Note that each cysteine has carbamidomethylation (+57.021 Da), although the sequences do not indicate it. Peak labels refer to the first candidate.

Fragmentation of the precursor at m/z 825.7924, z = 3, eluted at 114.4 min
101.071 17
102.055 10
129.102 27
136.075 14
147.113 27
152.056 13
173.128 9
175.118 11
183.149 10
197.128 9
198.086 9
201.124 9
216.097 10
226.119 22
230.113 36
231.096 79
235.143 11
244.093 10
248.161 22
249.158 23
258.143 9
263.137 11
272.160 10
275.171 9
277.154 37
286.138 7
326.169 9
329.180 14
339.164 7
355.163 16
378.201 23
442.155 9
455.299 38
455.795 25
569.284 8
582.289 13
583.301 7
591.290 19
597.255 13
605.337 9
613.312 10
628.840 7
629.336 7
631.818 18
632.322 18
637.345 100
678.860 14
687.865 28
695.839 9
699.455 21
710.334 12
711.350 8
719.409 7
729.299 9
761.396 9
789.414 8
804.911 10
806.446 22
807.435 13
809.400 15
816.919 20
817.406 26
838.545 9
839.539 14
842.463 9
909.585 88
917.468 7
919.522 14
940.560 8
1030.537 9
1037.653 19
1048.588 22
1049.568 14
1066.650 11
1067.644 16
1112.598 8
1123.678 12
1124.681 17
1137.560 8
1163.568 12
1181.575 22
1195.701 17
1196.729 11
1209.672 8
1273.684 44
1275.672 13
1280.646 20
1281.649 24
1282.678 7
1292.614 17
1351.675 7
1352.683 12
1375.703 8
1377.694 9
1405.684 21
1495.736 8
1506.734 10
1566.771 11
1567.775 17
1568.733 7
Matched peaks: y1 +R 175.118, y6 699.455, y8 +PI 909.585, y8 2+ 455.299, y10 +GA 1037.653, y11 +S 1124.681, y12 +A 1195.701, b3 +(pyro)-QIN 339.164, b5 +EE 597.255, b6 +I 710.334, b7 +V 809.400, b10 +RDT 1181.575, b10 2+ 591.290, b11 +V 1280.646, b12 +A 1351.675, b14 +SG 1495.736, b15 +A 1566.771, b10-H2O 1163.568, b10-H2O 2+ 582.289, b11-H2O 2+ 631.818, b13-NH3 2+ 711.350, a2 197.128, int. ASG-H2O 198.086, int. ASG 216.097, int. GAP 226.119, int. VAS 258.143, int. TVA 272.160, immonium Q 101.071, immonium E 102.055, b11-H2O 2+ isotope 632.322, b11 isotope 1281.649, b15 isotope 1567.775
Best hit: (pyro)-QINEEIVRDTVASGAPINAILLR (99%)
PTMs: cyclisation to pyroglutamate on the N-terminus
Chemical formula: C108H183N31O35
Theoretical neutral mass: 2474.3493 Da
Precursor mass error: +2.5 ppm
Share of listed intensity explained: 33%
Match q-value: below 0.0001
Residues the ladder does not order: Q1-N3, R8-T10, P16-I17, N18-L22
Apparently also in the isolation window: LYTPQEISAM(ox)ILQK (2+, m/z 825.94): y1 147.113, y2 275.171, b2 277.154, b3 378.201, y6 719.409, y7 806.446, y8 919.522, y11 1273.684

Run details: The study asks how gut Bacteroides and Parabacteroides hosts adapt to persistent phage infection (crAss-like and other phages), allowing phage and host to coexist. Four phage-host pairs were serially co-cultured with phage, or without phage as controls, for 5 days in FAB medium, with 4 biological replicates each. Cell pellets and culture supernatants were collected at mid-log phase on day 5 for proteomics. Digestion: trypsin. Fragmentation: HCD; instrument: Orbitrap Exploris 480.